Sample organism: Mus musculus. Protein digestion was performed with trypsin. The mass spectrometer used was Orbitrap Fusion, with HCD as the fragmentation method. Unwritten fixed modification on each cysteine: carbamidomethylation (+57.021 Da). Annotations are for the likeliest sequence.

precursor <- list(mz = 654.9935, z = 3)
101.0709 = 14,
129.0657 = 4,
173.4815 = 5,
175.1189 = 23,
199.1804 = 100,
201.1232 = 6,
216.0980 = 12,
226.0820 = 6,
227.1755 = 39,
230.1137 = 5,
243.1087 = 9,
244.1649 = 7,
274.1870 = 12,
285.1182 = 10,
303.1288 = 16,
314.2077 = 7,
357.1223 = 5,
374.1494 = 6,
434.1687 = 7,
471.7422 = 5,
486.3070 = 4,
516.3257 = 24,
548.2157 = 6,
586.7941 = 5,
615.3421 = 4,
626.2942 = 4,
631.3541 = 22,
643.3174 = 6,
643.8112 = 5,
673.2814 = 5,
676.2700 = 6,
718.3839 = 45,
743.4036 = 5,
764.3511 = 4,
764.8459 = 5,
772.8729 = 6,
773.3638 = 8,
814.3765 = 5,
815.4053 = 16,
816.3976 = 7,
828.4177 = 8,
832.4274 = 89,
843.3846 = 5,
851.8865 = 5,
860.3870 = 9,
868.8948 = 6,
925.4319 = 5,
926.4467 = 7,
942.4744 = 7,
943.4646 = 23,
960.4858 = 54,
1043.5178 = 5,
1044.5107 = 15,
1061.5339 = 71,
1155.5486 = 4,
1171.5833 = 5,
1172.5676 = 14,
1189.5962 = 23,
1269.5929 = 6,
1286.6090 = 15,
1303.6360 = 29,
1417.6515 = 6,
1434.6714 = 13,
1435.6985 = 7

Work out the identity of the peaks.
y1 +R at 175.12 | y2 +V at 274.19 | y3 +K[GG] at 516.33 | y4 +D at 631.35 | y5 +S at 718.38 | y6 +N at 832.43 | y7 +Q at 960.49 | y8 +T at 1061.53 | y9 +Q at 1189.60 | y10 +N at 1303.64 | y11 +M at 1434.67 | y14++ +SSQ at 868.89 | b2 +IL at 227.18 | b3 +S at 314.21 | y6-NH3 at 815.41 | y7-H2O at 942.47 | y7-NH3 at 943.46 | y7-H2O++ at 471.74 | y8-H2O at 1043.52 | y8-NH3 at 1044.51 | y9-H2O at 1171.58 | y9-NH3 at 1172.57 | y10-NH3 at 1286.61 | y10-NH3++ at 643.81 | y11-NH3 at 1417.65 | y12-H2O++ at 772.87 | y12-NH3++ at 773.36 | y14-NH3++ at 860.39 | b6-NH3 at 643.32 | a2 at 199.18 | internal LS at 201.12 | internal SQ at 216.10 | internal QT at 230.11 | internal NQ at 243.11 | internal SSQ-H2O at 285.12 | internal SSQ at 303.13 | internal QMN at 374.15 | internal SSQM at 434.17 | immonium Q at 101.07

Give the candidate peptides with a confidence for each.
ILSSQMNQTQNSDK[GG]VR (0.99)